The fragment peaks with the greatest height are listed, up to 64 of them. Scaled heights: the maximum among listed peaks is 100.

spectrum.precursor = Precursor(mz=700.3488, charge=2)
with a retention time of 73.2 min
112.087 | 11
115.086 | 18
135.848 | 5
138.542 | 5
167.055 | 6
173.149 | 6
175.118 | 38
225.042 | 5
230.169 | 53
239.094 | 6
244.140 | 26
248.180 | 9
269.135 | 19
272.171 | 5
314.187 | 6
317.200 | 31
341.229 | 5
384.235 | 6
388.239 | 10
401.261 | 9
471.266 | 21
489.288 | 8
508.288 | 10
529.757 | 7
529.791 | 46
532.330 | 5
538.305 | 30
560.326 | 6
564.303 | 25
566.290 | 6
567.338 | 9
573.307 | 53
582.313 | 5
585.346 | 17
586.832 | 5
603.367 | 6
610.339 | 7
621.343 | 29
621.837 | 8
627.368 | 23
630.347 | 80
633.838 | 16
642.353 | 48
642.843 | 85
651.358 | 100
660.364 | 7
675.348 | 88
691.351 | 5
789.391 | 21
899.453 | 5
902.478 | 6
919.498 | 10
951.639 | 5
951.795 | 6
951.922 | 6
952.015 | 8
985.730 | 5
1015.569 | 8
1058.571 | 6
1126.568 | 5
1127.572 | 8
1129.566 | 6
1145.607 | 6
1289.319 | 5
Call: [+229.1629]-SATADGGLRS[+79.9663]R [almost certain, 99%]
Modifications: a TMT 6/10/11-plex tag on the N-terminus and phosphorylation on S10
Formula: C50[13C]4H96N18[15N]O22P
Monoisotopic mass: 1398.6819 Da
Explained intensity: 45%
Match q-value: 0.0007
Protein match: EF-hand domain-containing protein (CHLRE_12g545500v5, A0A2K3D6K7)
Protein positions: 308-318
Protein's organism: Chlamydomonas reinhardtii
Neutral mass: 1398.683 Da
Order not shown by the fragments: none
Peaks accounted for:
- y1+, 175.118
- b1+, 317.200
- b2+, 388.239
- b3+, 489.288
- b4+, 560.326
- b5+, 675.348
- b7+, 789.391
- b8+, 902.478
- b9+, 1058.571
- b9++, 529.791
- y2-H3PO4+, 244.140
- y6-H3PO4+, 627.368
- y6-H3PO4++, 314.187
- b10-H3PO4++, 564.303
- a4+, 532.330
- precursor-H3PO4++, 651.358
- precursor-H2O++, 691.351
- internal-GGLR, 384.235
- immonium R-NH3, 112.087
- intact tag, 230.169

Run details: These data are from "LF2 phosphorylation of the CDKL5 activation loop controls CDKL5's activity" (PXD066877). Material from Chlamydomonas reinhardtii was analysed. Recorded for this sample: method: TMT 6-plex, Q Exactive Plus. Proteins were subjected to digestion with trypsin. Fragment ions were generated by HCD.